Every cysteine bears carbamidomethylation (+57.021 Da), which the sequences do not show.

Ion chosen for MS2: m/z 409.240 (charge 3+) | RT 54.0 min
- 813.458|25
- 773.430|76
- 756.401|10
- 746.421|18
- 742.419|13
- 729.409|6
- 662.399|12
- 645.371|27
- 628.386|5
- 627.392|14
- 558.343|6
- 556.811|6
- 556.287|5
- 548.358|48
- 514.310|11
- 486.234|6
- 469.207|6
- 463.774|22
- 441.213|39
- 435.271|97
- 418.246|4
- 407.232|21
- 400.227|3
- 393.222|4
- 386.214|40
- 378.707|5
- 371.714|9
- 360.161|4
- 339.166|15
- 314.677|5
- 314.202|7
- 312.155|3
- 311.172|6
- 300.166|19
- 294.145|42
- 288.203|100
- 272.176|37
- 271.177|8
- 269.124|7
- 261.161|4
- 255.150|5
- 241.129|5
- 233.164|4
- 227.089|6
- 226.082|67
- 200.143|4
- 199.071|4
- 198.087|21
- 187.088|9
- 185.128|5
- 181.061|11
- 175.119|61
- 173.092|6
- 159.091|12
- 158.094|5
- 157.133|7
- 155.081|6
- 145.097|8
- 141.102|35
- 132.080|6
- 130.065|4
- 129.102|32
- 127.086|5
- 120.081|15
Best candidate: LWIADLKPNR - 99%
Mods: none
Monoisotopic mass: 1224.6979 Da
Intensity explained: 25%
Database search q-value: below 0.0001
Protein match: Beta-2-glycoprotein 1 (LOC127354283, A0A8C4HII0)
Residues: 282-291
Fragment matches: 175.119 y1, 386.214 y3, 272.176 a2, 813.458 y7, 463.774 y8^2, 407.232 y7^2, 627.392 y5, 742.419 y6, 159.091 W immonium, 514.310 y4, 371.714 y6^2, 314.202 y5^2, 486.234 internal WIAD, 556.811 y9^2, 158.094 y1-NH3

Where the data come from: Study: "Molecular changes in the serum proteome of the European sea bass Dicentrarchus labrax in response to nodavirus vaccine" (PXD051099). The sample was sourced from Dicentrarchus labrax. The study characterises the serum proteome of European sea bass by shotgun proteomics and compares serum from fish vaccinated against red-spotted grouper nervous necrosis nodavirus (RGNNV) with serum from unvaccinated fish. Protease used: trypsin. The instrument was Orbitrap Exploris 480.